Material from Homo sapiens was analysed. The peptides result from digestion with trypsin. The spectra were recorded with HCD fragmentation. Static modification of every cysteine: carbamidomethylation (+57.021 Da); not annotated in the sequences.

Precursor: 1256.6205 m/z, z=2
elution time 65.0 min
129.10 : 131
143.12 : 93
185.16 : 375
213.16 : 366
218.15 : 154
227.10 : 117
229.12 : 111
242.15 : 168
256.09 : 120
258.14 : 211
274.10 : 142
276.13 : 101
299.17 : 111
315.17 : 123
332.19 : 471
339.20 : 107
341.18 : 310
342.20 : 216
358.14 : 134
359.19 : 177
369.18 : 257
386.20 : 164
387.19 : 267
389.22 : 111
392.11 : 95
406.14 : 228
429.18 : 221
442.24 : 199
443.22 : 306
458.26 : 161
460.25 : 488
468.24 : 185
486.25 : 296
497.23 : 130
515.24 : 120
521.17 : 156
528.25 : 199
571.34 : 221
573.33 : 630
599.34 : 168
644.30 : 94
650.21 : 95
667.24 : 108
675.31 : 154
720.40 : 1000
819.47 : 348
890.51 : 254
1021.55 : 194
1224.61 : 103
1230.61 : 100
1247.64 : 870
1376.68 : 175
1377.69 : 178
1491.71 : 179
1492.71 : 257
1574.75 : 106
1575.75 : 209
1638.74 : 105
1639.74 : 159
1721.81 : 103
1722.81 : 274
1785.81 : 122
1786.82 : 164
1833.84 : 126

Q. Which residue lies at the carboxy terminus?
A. Lysine (K)

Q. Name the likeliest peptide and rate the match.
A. LVESGIQFM[Oxidation]DEPEMAVFLQNAK - 99%

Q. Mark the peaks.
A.
* 218.15 = y2
* 332.19 = y3
* 460.25 = y4
* 573.33 = y5
* 720.40 = y6
* 819.47 = y7
* 890.51 = y8
* 1021.55 = y9
* 1247.64 = y11
* 1376.68 = y12
* 1491.71 = y13
* 1638.74 = y14
* 1785.81 = y15
* 213.16 = b2
* 342.20 = b3
* 486.25 = b5
* 599.34 = b6
* 129.10 = y1-H2O
* 315.17 = y3-NH3
* 442.24 = y4-H2O
* 443.22 = y4-NH3
* 1230.61 = y11-NH3
* 1574.75 = y14-CH4SO
* 1721.81 = y15-CH4SO
* 468.24 = b5-H2O
* 185.16 = a2
* 458.26 = a5
* 571.34 = a6
* 1224.61 = parent-CH4SO++
* 227.10 = int. EP
* 229.12 = int. VE
* 242.15 = int. IQ
* 256.09 = int. ESG-H2O
* 258.14 = int. SGI
* 274.10 = int. ESG
* 276.13 = int. QF
* 299.17 = int. GIQ
* 358.14 = int. PEM
* 386.20 = int. SGIQ
* 387.19 = int. ESGI
* 389.22 = int. IQF
* 392.11 = int. M[Oxidation]DE
* 429.18 = int. PEMA
* 528.25 = int. PEMAV
* 675.31 = int. PEMAVF
* 1377.69 = y12 13C
* 1492.71 = y13 13C
* 1639.74 = y14 13C
* 1786.82 = y15 13C

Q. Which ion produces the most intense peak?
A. The peak at m/z 720.40 is the ion y6, which here means the last 6 residues (FLQNAK), charge 1+.

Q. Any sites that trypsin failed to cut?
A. It has none.

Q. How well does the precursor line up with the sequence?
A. By calculation the m/z is 1256.6086, which means an error of +9.5 ppm.